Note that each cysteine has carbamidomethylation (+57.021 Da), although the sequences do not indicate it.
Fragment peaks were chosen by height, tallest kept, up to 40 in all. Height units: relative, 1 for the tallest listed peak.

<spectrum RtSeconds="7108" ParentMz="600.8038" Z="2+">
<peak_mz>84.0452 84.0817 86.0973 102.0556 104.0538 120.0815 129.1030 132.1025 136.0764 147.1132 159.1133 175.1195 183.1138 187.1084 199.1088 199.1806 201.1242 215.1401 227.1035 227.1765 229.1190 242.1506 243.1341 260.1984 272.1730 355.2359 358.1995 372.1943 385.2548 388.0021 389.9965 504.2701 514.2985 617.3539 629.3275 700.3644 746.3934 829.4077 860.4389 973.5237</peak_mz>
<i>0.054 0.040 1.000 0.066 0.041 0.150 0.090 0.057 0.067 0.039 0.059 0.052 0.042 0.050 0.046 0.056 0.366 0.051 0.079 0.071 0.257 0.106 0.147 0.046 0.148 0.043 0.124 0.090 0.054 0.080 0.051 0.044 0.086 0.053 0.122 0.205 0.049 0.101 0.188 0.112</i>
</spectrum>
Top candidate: (pyro)-QFLEADELPR
Match probability: 99%
Mods: cyclisation to pyroglutamate on the N-terminus
Molecular formula: C54H81N13O18
Calculated mass: 1199.5823 Da
Error: +9.0 ppm
Intensity explained: 51%
Cleavages seen: 7 of 9
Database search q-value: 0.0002
Neutral mass: 1199.593 Da
Explained peaks: 86.0973 (immonium L/I), 700.3644 (y6+), 120.0815 (immonium F), 272.1730 (y2+), 243.1341 (int. LE), 629.3275 (y5+), 829.4077 (y7+), 372.1943 (b3+), 514.2985 (y4+), 102.0556 (immonium E), 84.0452 (a1+), 385.2548 (y3+), 175.1195 (y1+), 215.1401 (int. LE-CO)

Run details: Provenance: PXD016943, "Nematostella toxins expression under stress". Sample source (organism): Nematostella vectensis. Sample conditions: material: whole polyps (3 females pooled); strain: North Carolina population; treatment: control (20 °C, normal conditions). Digestion protease: trypsin. Precursors were fragmented using HCD; instrument: Q Exactive.